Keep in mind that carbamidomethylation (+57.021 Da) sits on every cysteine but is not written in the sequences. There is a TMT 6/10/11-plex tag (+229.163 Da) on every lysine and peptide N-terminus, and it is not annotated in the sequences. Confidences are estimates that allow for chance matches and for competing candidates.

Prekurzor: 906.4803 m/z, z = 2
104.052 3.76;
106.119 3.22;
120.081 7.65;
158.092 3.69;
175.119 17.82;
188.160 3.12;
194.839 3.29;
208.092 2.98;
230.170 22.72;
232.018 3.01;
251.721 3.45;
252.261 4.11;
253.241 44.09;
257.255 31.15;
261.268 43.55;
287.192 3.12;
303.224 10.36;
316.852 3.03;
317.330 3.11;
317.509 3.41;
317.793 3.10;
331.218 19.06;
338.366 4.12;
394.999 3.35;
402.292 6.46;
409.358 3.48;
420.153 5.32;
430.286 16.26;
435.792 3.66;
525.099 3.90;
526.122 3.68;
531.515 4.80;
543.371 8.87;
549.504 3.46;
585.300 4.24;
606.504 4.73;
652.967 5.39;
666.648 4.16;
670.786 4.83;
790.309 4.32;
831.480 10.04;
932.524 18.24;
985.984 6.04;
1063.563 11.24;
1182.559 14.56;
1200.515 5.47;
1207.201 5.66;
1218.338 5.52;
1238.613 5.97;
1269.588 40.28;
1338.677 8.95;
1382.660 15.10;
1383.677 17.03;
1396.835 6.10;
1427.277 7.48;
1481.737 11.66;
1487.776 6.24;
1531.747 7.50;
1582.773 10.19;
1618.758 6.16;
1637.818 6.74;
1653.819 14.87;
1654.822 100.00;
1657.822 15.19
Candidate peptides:
* TVLSGGSTMFAGIADR (high, 99%)
Modifications: only the fixed ones; Precursor error: +0.6 ppm; Matched intensity: 37%; Specificity: one end was not made by the enzyme; Order not fixed by the main ion series: G5-S7, F10-G12, I13-D15
Labelled peaks: [(104.052, "Imm-M"), (120.081, "Imm-F"), (158.092, "y1-NH3"), (175.119, "y1"), (230.170, "intact tag"), (303.224, "a1"), (331.218, "b1"), (402.292, "a2"), (430.286, "b2"), (543.371, "b3"), (585.300, "y6-NH3"), (831.480, "b7"), (932.524, "b8"), (1063.563, "b9"), (1182.559, "y12"), (1269.588, "y13"), (1338.677, "b12"), (1382.660, "y14"), (1481.737, "y15"), (1637.818, "b15")]

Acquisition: The sample was prepared from Mytilus galloprovincialis. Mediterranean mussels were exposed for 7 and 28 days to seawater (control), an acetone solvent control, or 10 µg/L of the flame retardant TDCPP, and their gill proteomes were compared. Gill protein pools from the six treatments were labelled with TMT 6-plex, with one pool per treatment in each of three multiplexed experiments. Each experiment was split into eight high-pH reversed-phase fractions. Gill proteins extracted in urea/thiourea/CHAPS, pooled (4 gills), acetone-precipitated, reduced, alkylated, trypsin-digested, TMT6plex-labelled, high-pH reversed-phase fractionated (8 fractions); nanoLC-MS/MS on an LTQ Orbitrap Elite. Conditions of this sample: run type: fraction series; material: gills; mixed conditions: control, solvent control (acetone) and TDCPP 10 µg/L at 7 and 28 days; extract: high pH reversed-phase peptide fraction; fraction: fraction 7. For digestion, trypsin was used. Which instrument? LTQ Orbitrap Elite.